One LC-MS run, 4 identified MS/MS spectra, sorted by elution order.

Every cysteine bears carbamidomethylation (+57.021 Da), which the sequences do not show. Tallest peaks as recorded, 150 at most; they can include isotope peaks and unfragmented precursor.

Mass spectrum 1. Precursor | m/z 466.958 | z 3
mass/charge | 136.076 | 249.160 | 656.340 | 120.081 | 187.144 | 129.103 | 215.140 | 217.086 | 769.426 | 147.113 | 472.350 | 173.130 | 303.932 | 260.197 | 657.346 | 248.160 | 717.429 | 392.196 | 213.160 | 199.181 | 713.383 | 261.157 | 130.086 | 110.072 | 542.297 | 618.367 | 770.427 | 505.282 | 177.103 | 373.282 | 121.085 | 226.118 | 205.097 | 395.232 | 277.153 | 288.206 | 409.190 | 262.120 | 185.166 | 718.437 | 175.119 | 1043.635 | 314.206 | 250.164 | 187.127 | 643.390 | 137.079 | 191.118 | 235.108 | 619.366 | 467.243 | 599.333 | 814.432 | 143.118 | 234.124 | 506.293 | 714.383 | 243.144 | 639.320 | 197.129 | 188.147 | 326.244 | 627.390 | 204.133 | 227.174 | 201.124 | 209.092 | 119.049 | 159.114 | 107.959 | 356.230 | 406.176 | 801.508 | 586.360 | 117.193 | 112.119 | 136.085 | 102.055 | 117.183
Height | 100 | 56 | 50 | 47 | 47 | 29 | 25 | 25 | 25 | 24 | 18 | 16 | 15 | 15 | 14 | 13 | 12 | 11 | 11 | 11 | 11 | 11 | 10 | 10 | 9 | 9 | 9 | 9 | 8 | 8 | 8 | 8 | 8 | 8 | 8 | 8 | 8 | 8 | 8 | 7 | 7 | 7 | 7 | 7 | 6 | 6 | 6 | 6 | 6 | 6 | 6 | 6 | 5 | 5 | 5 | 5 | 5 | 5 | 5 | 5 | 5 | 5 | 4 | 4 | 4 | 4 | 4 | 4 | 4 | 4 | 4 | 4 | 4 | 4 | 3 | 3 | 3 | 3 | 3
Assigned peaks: 147.113 is y1 | 260.197 is y2 | 373.282 is y3 | 187.144 is y3(2+) | 472.350 is y4 | 801.508 is y7 | 1043.635 is y9 | 643.390 is y11(2+) | 356.230 is b3 | 713.383 is b6 | 814.432 is b7 | 129.103 is y1-H2O | 130.086 is y1-NH3 | 505.282 is b9-NH3(2+) | 618.367 is b11-NH3(2+) | 314.206 is int TIV | 326.244 is int IVL | 102.055 is imm. E | 714.383 is b6 13C
Match: LNKLEDTIVLIK
ID confidence: 99%
From protein: Protein arginine N-methyltransferase 3 (Prmt3, Q922H1)

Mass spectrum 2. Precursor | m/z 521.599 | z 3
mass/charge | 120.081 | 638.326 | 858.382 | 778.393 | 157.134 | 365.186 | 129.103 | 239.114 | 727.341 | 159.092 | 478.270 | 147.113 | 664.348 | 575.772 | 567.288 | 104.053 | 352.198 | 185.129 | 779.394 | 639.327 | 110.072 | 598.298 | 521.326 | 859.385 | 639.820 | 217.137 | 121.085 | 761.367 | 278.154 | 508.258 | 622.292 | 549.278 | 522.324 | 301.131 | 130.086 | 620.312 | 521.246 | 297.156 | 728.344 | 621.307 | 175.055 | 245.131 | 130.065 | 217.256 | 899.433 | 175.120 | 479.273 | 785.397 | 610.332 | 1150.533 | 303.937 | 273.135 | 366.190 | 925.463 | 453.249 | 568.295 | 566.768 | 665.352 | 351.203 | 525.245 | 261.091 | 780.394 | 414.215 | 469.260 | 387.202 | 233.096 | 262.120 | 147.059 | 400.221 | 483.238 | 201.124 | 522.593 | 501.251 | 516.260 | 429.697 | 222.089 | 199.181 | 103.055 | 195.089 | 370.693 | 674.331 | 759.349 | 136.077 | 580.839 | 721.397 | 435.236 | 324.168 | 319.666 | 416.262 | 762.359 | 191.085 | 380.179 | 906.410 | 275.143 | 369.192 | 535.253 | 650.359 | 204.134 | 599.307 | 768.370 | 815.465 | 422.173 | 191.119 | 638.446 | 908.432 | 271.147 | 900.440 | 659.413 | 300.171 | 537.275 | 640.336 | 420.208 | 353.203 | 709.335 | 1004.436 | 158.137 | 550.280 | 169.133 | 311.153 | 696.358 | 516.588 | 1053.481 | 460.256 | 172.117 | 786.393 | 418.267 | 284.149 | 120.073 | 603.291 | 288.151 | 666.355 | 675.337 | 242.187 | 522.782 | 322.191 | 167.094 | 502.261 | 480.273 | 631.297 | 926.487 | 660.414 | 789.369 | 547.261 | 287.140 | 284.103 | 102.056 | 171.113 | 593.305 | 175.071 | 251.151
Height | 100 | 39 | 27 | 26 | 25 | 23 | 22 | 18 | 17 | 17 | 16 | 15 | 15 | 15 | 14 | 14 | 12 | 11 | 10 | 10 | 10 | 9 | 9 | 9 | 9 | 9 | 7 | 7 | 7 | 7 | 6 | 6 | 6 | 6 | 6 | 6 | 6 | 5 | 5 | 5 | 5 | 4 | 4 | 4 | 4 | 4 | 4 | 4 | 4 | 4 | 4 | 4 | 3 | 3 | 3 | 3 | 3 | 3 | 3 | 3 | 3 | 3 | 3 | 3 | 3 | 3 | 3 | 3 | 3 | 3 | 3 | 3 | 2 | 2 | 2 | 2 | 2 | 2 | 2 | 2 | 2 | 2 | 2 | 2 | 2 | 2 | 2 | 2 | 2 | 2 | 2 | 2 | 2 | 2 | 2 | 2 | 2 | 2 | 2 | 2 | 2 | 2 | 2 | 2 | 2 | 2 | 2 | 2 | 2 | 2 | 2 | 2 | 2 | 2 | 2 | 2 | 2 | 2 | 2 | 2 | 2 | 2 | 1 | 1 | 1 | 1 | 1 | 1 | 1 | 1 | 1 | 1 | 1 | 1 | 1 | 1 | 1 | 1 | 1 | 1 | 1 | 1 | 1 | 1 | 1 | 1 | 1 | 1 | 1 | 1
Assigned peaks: 147.113 is y1 | 278.154 is y2 | 365.186 is y3 | 478.270 is y4 | 664.348 is y5 | 778.393 is y6 | 925.463 is y7 | 239.114 is b2 | 352.198 is b3 | 453.249 is b4 | 567.288 is b5 | 284.149 is b5(2+) | 638.326 is b6 | 319.666 is b6(2+) | 785.397 is b7 | 899.433 is b8 | 129.103 is y1-H2O | 130.086 is y1-NH3 | 460.256 is y4-H2O | 324.168 is y5-NH3(2+) | 761.367 is y6-NH3 | 908.432 is y7-NH3 | 547.261 is y9-NH3(2+) | 435.236 is b4-H2O | 549.278 is b5-H2O | 275.143 is b5-H2O(2+) | 620.312 is b6-H2O | 621.307 is b6-NH3 | 311.153 is b6-NH3(2+) | 768.370 is b7-NH3 | 610.332 is a6 | 201.124 is int LS | 251.151 is int HI | 262.120 is int FN | 273.135 is int NW-CO | 300.171 is int WL | 301.131 is int NW | 369.192 is int WLS-H2O | 387.202 is int WLS | 400.221 is int ITNA | 414.215 is int NWL | 104.053 is imm. M | 110.072 is imm. H | 120.081 is imm. F | 159.092 is imm. W | 121.085 is imm. F 13C | 353.203 is b3 13C | 366.190 is y3 13C | 479.273 is y4 13C | 480.273 is y4 13C2 | 550.280 is b5-H2O 13C | 568.295 is b5 13C | 639.327 is b6 13C | 640.336 is b6 13C2 | 665.352 is y5 13C | 666.355 is y5 13C2 | 779.394 is y6 13C | 780.394 is y6 13C2 | 900.440 is b8 13C
Match: THITNAFNWLSMK
ID confidence: 99%
From protein: Pregnancy zone protein (Pzp, Q61838)

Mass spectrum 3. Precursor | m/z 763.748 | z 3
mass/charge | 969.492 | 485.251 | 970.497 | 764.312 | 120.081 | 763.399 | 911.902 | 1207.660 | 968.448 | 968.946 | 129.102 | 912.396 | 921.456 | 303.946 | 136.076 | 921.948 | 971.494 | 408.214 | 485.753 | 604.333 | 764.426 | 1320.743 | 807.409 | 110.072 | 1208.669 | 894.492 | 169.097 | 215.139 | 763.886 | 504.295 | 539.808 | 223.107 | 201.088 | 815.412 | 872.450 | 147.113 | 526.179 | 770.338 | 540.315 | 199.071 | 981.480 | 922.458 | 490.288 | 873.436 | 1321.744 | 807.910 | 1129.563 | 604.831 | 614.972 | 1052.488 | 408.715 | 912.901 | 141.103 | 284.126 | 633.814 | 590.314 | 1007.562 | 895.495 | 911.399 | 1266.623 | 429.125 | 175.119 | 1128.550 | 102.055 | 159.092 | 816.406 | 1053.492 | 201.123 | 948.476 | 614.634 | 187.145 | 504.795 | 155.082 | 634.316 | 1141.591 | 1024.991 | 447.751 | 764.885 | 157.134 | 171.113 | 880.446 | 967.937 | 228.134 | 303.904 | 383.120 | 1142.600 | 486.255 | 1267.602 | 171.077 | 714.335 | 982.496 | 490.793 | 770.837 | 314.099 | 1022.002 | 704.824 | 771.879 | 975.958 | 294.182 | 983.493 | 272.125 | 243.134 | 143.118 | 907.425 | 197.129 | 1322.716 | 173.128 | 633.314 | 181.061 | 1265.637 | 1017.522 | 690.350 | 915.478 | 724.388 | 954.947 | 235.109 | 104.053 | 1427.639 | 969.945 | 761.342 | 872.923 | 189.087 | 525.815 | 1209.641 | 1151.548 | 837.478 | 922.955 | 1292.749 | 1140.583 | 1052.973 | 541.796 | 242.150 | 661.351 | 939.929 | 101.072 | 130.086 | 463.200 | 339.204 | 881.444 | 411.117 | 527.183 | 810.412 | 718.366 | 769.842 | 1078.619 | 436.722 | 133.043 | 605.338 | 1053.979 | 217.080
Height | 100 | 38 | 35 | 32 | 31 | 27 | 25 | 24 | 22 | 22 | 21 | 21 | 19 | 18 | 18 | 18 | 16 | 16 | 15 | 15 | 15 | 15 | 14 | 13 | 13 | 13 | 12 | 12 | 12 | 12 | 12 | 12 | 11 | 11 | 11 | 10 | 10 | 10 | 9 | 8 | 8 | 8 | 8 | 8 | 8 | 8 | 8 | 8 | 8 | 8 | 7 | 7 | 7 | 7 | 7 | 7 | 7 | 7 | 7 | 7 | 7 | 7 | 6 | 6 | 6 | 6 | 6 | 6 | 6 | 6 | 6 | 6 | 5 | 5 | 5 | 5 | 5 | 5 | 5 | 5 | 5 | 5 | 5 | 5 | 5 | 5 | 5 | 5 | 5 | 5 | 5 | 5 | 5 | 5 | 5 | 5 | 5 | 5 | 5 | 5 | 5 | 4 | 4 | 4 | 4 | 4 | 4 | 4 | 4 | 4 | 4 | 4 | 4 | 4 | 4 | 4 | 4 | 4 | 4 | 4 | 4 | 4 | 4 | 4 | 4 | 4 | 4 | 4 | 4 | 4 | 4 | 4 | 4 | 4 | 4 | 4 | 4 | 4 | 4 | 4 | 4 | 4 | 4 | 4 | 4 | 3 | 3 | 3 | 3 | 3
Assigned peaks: 175.119 is y1 | 590.314 is y5 | 661.351 is y6 | 718.366 is y7 | 815.412 is y8 | 408.214 is y8(2+) | 872.450 is y9 | 436.722 is y9(2+) | 969.492 is y10 | 485.251 is y10(2+) | 541.796 is y11(2+) | 724.388 is b7 | 837.478 is b8 | 894.492 is b9 | 447.751 is b9(2+) | 1007.562 is b10 | 504.295 is b10(2+) | 1078.619 is b11 | 539.808 is b11(2+) | 1207.660 is b12 | 604.333 is b12(2+) | 1320.743 is b13 | 1265.637 is y13-NH3 | 633.314 is y13-NH3(2+) | 129.102 is a2 | 1292.749 is a13 | 242.150 is int GLA | 339.204 is int PGAL | 102.055 is imm. E | 133.043 is imm. C(cam) | 159.092 is imm. W | 408.715 is y8(2+) 13C | 485.753 is y10(2+) 13C | 486.255 is y10(2+) 13C2 | 504.795 is b10(2+) 13C | 540.315 is b11(2+) 13C | 604.831 is b12(2+) 13C | 605.338 is b12(2+) 13C2 | 895.495 is b9 13C | 970.497 is y10 13C | 971.494 is y10 13C2 | 1208.669 is b12 13C | 1321.744 is b13 13C
Match: VGGRPAWLGLAELPGPGALACAR
ID confidence: 99%

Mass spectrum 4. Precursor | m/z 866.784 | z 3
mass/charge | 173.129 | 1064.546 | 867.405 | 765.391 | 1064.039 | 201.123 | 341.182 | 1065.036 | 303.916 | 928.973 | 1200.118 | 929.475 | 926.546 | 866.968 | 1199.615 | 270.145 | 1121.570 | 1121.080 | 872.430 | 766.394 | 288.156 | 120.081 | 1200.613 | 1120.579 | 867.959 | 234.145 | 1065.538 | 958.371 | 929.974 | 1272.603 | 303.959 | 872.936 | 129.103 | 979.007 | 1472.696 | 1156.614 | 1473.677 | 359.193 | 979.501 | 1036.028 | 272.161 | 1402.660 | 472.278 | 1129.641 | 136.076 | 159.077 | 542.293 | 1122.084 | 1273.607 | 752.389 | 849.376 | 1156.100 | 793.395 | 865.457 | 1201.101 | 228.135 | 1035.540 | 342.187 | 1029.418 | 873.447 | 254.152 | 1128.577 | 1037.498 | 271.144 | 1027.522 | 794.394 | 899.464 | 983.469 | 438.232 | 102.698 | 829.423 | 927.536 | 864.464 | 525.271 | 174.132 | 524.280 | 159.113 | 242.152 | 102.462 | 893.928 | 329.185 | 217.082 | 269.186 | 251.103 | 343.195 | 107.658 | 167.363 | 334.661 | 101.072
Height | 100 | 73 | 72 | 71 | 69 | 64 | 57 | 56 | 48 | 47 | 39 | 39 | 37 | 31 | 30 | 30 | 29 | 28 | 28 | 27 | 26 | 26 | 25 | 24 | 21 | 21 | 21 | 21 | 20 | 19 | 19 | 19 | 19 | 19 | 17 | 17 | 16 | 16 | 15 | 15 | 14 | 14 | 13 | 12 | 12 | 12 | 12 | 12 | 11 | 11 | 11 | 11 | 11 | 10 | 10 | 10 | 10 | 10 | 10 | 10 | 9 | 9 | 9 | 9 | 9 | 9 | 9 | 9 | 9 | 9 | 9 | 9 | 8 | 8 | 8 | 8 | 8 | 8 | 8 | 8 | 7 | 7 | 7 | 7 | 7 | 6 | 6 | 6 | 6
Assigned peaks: 234.145 is y2 | 765.391 is y6 | 864.464 is y7 | 1027.522 is y8 | 1128.577 is y9 | 1472.696 is y13 | 793.395 is y14(2+) | 872.430 is y16(2+) | 928.973 is y17(2+) | 1035.540 is y19(2+) | 1064.039 is y20(2+) | 1120.579 is y21(2+) | 1156.100 is y22(2+) | 1199.615 is y23(2+) | 201.123 is b2 | 288.156 is b3 | 359.193 is b4 | 472.278 is b5 | 129.103 is y1-H2O | 270.145 is b3-H2O | 341.182 is b4-H2O | 173.129 is a2 | 159.077 is int SA | 242.152 is int ALG | 254.152 is int LSA-H2O | 272.161 is int LSA | 329.185 is int SALG | 343.195 is int SALA | 136.076 is imm. Y | 174.132 is a2 13C | 342.187 is b4-H2O 13C | 766.394 is y6 13C | 872.936 is y16(2+) 13C | 929.475 is y17(2+) 13C | 929.974 is y17(2+) 13C2 | 1064.546 is y20(2+) 13C | 1121.080 is y21(2+) 13C | 1200.118 is y23(2+) 13C | 1200.613 is y23(2+) 13C2
Match: SLSALGNVISALAEGSTYVPYRDSK
ID confidence: 99%
From protein: Kinesin-1 heavy chain (Kif5b, Q61768)

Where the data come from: In terms of species, the sample is from Mus musculus. Conditions of this sample: genotype: wild type; health: healthy. Proteins were digested with trypsin. Setup: Q Exactive HF-X, HCD.